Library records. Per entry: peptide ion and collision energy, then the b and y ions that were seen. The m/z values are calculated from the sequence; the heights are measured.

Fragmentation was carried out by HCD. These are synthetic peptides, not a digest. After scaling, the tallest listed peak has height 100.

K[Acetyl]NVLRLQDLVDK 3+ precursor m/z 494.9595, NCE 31
147.113	45	y1
249.158	10	b4^2+
262.140	58	y2
285.156	30	b2
327.208	8	b5^2+
361.208	12	y3
384.224	18	b3
474.292	25	y4
493.785	17	y8^2+
505.293	30	b8^2+
550.327	48	y9^2+
589.319	13	y5
599.861	94	y10^2+
656.883	100	y11^2+
717.378	3	y6
830.462	6	y7
1009.579	13	b8
1122.663	6	b9

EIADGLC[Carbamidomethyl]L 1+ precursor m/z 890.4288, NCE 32
243.134	14	b2
292.133	100	y2
314.171	4	b3
405.217	5	y3
429.198	4	b4
486.219	35	b5
599.304	9	b6
648.302	5	y6

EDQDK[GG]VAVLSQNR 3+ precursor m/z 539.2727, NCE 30
175.119	4	y1
245.077	3	b2
289.162	4	y2
309.172	6	y5^2+
373.135	2	b3
417.220	15	y3
450.707	3	b7^2+
488.162	2	b4
504.252	100	y4
617.337	93	y5
716.405	42	y6
730.300	3	b5
743.884	2	y12^2+
787.442	31	y7
829.369	7	b6
886.510	3	y8
900.406	16	b7
999.474	9	b8

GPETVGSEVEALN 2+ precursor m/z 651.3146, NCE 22
133.061	100	y1
155.081	2	b2
246.145	31	y2
284.124	5	b3
317.182	12	y3
385.172	11	b4
446.225	12	y4
484.240	15	b5
541.262	3	b6
545.293	7	y5
628.294	7	b7
674.336	6	y6
757.336	7	b8
761.368	3	y7
818.389	16	y8
856.405	14	b9
917.457	7	y9
985.447	27	b10
1018.505	3	y10
1056.484	73	b11
1169.568	47	b12

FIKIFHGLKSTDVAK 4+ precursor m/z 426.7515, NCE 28
147.113	38	y1
218.150	30	y2
261.160	19	b2
267.150	2	y5^2+
310.666	1	y6^2+
317.218	30	y3
352.533	10	y10^3+
362.227	1	b9^3+
374.714	10	y7^2+
389.255	5	b3
391.238	5	b10^3+
393.737	7	b6^2+
401.556	4	y11^3+
422.247	23	b7^2+
424.920	2	b11^3+
431.256	3	y8^2+
432.245	18	y4
439.250	9	y12^3+
459.766	32	y9^2+
463.263	15	b12^3+
478.789	2	b8^2+
481.949	100	y13^3+
496.285	3	b13^3+
502.339	6	b4
519.643	24	y14^3+
528.296	28	y10^2+
533.293	10	y5
542.837	4	b9^2+
601.830	26	y11^2+
620.325	19	y6
636.877	1	b11^2+
658.372	43	y12^2+
694.390	8	b12^2+
722.420	11	y13^2+
743.924	3	b13^2+
748.420	7	y7
861.504	1	y8
918.525	6	y9
956.572	2	b8

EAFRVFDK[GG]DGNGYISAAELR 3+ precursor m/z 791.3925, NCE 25
201.087	3	b2
288.203	12	y2
417.246	7	y3
488.283	9	y4
504.257	4	b4
559.320	16	y5
611.796	11	b9^2+
640.307	6	b10^2+
646.352	98	y6
697.328	17	b11^2+
725.839	15	b12^2+
750.393	18	b6
754.379	10	y13^2+
759.436	100	y7
807.371	23	b13^2+
811.892	8	y14^2+
863.913	29	b14^2+
865.420	24	b7
907.429	9	b15^2+
922.499	26	y8
934.961	6	y16^2+
979.521	43	y9
1093.564	9	y10
1107.558	5	b8
1150.585	13	y11
1222.585	6	b9